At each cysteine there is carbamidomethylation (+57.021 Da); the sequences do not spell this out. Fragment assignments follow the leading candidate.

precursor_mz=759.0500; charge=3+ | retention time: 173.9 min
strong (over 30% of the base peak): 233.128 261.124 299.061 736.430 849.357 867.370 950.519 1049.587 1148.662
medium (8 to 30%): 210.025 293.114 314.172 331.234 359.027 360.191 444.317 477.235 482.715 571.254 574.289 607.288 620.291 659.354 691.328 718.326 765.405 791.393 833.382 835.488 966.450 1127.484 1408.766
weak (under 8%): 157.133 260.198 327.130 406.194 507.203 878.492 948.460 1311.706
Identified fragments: 260.20 (y2 +IK); 331.23 (y3 +A); 444.32 (y4 +L); 736.43 (y6 +YE); 835.49 (y7 +V); 950.52 (y8 +D); 1049.59 (y9 +V); 1148.66 (y10 +V); 1311.71 (y11 +Y); 1408.77 (y12 +P); 867.37 (b7); 482.72 (b8^2 +P); 1127.48 (b9 +Y); 571.25 (b5-H2O); 718.33 (b6-H2O); 849.36 (b7-H2O); 233.13 (int(PY-CO)); 261.12 (int(PY)); 293.11 (int(YE)); 314.17 (int(VVD)); 360.19 (int(PYV)); 406.19 (int(YEL)); 477.24 (int(YVVD)); 574.29 (int(PYVVD))
Top candidate: EMKEAFMPYVVDVYELAIK 99%
Mods: none; Explained intensity: 76%; Neutral mass: 2274.128 Da

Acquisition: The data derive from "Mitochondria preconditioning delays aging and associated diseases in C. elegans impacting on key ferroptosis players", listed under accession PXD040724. Biological source: Caenorhabditis elegans. The sample: material: whole worms; extract: tryptic digest of worm lysate. Enzyme used for proteolysis: trypsin. Run on Q Exactive.